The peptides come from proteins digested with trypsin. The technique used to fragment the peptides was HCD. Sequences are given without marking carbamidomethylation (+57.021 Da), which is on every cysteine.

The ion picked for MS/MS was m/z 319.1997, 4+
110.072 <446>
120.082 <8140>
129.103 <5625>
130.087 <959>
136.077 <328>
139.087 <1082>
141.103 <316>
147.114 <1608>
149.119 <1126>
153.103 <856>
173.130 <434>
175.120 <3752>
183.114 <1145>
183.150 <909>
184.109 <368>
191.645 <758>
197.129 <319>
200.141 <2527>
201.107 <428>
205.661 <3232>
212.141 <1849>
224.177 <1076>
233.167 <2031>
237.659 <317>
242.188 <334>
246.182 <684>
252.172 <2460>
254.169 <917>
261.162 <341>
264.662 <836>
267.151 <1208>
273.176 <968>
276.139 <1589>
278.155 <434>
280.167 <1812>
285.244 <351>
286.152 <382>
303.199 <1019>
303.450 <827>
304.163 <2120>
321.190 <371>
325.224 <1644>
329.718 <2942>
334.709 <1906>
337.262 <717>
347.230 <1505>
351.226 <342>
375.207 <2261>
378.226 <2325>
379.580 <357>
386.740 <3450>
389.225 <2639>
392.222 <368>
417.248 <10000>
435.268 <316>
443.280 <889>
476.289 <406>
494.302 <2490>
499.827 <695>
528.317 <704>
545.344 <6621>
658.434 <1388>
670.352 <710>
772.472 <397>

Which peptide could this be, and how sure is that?
M(ox)KIINLKLER
Confidence: confident, 99%
Could also be: -

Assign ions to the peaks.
{"y1": 175.12, "y2": 304.16, "y3": 417.25, "y4": 545.34, "y4^2": 273.18, "y5": 658.43, "y5^2": 329.72, "y6": 772.47, "y6^2": 386.74, "y7^2": 443.28, "y8^2": 499.83, "b2": 276.14, "b3": 389.23, "y2-H2O": 286.15, "y4-NH3": 528.32, "y4-NH3^2": 264.66, "y6-NH3^2": 378.23, "b2-CH4SO": 212.14, "b3-CH4SO": 325.22, "parent-CH4SO^4": 303.20, "int(KI)": 242.19, "parent-CH4SO^4 13C": 303.45}

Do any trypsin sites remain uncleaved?
Yes, 2; the enzyme did not cut after K2 and K7.

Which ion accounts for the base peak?
That peak, m/z 417.248, is y3: the last 3 residues (LER), charge 1+.

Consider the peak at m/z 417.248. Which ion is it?
What appears at m/z 417.248 is y3, namely the last 3 residues (LER), charge 1+.

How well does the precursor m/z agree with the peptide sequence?
Referenced to the computed m/z of 319.1970, the error is +8.5 ppm.